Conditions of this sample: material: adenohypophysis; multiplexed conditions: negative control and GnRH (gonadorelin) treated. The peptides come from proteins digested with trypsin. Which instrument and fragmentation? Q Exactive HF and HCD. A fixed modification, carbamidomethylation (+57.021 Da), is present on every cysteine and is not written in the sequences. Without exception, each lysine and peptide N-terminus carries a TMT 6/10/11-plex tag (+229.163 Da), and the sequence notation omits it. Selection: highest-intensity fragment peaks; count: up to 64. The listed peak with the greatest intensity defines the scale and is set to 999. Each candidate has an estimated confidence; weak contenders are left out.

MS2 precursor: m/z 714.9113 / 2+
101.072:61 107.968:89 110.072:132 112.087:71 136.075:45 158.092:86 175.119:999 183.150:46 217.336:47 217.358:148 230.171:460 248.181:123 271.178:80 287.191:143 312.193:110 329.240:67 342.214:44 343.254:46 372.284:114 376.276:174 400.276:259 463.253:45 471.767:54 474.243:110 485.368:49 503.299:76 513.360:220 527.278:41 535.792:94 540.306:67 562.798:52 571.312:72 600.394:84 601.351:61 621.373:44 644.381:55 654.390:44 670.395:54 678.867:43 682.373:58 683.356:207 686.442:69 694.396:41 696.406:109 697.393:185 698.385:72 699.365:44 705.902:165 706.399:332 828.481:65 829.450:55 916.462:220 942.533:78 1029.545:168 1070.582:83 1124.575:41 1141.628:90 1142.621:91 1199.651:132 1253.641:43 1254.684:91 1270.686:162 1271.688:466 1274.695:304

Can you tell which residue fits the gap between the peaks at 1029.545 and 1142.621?
The residue matching the gap of 113.076 is leucine or isoleucine (L/I), residue mass 113.084.

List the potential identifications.
GLLSNNNQALR (confidence 99%)

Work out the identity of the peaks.
175.12: y1, 230.17: intact tag, 706.40: precursor-NH3++, 400.28: b2, 513.36: b3, 916.46: y8, 1029.55: y9, 705.90: precursor-H2O++, 287.19: b1, 372.28: a2, 1142.62: y10, 1141.63: b9, 158.09: y1-NH3, 600.39: b4, 1070.58: b8, 271.18: y2-NH3, 942.53: b7, 112.09: immonium R-NH3, 828.48: b6, 101.07: immonium Q, 485.37: a3, 342.21: y3-NH3

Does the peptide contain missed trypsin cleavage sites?
Missed sites: 0.

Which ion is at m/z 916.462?
You are looking at y8 at m/z 916.462, which corresponds to the last 8 residues (SNNNQALR), charge 1+.

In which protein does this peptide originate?
Ras GTPase-activating protein-binding protein 1 (G3bp1, D3ZYS7), residues 96 to 106.

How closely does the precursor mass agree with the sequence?
The error is +2.3 ppm, given a calculated m/z of 714.9097.